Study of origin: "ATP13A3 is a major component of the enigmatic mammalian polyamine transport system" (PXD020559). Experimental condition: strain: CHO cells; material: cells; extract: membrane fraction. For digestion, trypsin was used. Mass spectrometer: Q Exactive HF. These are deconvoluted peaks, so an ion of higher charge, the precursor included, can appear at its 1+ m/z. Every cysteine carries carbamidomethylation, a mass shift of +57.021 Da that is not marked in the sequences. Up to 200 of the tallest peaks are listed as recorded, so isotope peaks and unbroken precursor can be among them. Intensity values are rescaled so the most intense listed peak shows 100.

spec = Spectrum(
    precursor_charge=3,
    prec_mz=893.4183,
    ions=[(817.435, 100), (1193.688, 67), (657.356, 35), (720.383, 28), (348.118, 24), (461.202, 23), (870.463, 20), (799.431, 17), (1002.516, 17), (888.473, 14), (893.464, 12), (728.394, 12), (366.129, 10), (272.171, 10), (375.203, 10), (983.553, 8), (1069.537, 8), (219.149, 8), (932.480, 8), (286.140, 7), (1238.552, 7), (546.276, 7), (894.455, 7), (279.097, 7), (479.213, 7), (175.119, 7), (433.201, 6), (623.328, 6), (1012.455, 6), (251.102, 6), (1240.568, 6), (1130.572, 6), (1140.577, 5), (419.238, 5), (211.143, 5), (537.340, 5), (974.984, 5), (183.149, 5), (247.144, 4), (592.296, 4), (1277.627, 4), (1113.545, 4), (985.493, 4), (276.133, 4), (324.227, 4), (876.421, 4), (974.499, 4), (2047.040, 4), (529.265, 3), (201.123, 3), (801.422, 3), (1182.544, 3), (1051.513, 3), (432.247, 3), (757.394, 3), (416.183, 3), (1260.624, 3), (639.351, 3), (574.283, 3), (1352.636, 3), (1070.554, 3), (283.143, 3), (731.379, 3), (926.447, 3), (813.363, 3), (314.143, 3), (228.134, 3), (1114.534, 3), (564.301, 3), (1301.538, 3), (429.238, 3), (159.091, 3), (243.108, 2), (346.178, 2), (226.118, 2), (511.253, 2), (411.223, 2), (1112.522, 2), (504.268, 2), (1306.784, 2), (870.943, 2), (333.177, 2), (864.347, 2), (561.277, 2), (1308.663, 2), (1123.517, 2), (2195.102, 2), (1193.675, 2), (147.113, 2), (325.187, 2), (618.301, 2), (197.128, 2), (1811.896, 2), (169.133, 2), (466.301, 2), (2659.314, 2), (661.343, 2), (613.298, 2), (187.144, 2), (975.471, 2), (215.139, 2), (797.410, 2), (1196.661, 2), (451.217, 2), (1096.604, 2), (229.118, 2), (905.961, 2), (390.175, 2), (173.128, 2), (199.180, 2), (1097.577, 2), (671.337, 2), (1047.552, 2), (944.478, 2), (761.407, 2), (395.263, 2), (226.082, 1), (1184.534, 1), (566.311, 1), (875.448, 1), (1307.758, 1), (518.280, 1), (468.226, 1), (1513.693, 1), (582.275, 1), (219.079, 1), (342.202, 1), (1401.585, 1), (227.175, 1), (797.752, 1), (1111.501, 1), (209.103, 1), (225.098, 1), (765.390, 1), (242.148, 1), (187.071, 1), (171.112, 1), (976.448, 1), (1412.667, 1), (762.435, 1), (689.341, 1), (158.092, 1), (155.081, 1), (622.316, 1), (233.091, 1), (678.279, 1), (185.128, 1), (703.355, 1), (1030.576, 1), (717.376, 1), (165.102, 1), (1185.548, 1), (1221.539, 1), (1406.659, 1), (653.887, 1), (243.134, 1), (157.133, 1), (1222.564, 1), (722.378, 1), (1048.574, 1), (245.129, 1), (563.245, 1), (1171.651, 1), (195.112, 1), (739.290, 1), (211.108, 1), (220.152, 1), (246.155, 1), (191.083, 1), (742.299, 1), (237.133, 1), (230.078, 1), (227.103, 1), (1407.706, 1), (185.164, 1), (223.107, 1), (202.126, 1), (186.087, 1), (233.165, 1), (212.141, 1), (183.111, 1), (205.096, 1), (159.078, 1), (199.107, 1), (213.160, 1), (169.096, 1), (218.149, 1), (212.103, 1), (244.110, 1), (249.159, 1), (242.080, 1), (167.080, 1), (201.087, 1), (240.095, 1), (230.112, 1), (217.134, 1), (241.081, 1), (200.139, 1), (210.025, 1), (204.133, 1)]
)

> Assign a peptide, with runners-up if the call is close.
  FVQWGLDNYDYFQNAPPGFFPR: almost certain, 99%

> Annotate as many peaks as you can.
175.12 is y1, 272.17 is y2, 419.24 is y3, 566.31 is y4, 623.33 is y5, 720.38 is y6, 817.44 is y7, 888.47 is y8, 1002.52 is y9, 1130.57 is y10, 1277.63 is y11, 247.14 is b2, 375.20 is b3, 561.28 is b4, 618.30 is b5, 731.38 is b6, 1123.52 is b9, 1238.55 is b10, 158.09 is y1-NH3, 703.36 is y6-NH3, 985.49 is y9-NH3, 1113.55 is y10-NH3, 1260.62 is y11-NH3, 219.15 is a2, 286.14 is internal GLD, 314.14 is internal QNA, 390.18 is internal FQN, 159.09 is imm(W), 220.15 is a2 13C

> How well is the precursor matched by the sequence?
Taking 893.4203 as the calculated m/z, the error equals -2.2 ppm.

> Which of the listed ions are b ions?
b2, b3, b4, b5, b6, b9 and b10.